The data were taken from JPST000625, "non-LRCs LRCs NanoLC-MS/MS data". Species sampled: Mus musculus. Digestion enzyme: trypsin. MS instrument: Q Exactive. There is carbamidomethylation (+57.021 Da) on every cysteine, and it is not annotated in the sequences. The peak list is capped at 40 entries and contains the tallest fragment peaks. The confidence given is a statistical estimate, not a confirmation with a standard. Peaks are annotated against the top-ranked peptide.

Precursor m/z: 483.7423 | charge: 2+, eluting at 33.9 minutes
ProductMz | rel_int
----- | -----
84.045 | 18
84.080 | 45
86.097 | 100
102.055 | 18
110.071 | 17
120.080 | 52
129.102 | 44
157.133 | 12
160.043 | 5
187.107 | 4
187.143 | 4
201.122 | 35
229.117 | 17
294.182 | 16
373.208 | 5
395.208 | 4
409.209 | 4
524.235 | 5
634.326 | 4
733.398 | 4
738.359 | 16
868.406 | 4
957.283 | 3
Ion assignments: 86.097 = immonium L/I | 120.080 = immonium F | 84.080 = immonium K-NH3 | 129.102 = y1-H2O | 201.122 = a2 | 84.045 = immonium E-H2O | 102.055 = immonium E | 229.117 = b2 | 294.182 = y2 | 738.359 = y6 | 524.235 = y4 | 409.209 = y3
Proposed peptide: VETIDDFK
Confidence: near certain, 99%
PTMs: none | Molecular formula: C43H67N9O16 | Calculated monoisotopic mass: 965.4706 Da | Explained intensity: 85% | Protein: Thymidylate synthase (Tyms, P07607) | Protein positions: 279-286 | Taxon: Mus musculus | Neutral mass: 965.470 Da